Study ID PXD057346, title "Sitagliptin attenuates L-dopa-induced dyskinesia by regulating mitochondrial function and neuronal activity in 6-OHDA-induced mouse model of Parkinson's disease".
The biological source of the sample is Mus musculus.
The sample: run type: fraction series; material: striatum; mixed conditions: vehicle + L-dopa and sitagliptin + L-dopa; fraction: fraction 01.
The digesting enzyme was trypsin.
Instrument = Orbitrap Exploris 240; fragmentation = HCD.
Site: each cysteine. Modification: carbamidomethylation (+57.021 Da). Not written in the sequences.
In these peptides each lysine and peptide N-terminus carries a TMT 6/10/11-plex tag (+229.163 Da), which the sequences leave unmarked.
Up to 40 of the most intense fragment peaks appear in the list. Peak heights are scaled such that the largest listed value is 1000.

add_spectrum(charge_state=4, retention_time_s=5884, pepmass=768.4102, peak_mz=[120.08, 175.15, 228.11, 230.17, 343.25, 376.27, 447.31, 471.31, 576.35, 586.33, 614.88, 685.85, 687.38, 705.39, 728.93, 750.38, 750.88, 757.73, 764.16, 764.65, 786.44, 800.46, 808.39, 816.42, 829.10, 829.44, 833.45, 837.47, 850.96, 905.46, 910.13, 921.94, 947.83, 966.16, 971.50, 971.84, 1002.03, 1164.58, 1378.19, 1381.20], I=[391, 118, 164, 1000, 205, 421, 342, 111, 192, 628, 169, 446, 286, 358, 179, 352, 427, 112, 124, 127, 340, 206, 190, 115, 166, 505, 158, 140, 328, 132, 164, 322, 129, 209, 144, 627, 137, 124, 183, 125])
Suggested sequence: LQDTIAKVEDEYRAFQEEAK [99%]
Calculated mass: 3069.6591 Da
Error: -15.4 ppm
Bonds covered: 14 of 19
Source protein: Cytospin-A (Specc1l, Q2KN98)
Organism: Mus musculus
Precursor neutral mass: 3069.612 Da
Stretches of unproven order: A6-K7, V8-E9, Y12-F15
Fragment assignments:
376.27	y1
447.31	y2
576.35	y3
705.39	y4
833.45	y5
685.85	y9 2+
750.38	y10 2+
921.94	y13 2+
757.73	y15 3+
829.10	y17 3+
910.13	y19 3+
343.25	b1
471.31	b2
586.33	b3
687.38	b4
800.46	b5
614.88	b7 2+
728.93	b9 2+
786.44	b10 2+
850.96	b11 2+
816.42	y5-NH3
1002.03	b13-NH3 2+
764.16	precursor-NH3 4+
120.08	immonium F
230.17	tag ion
750.88	y10 2+ M+1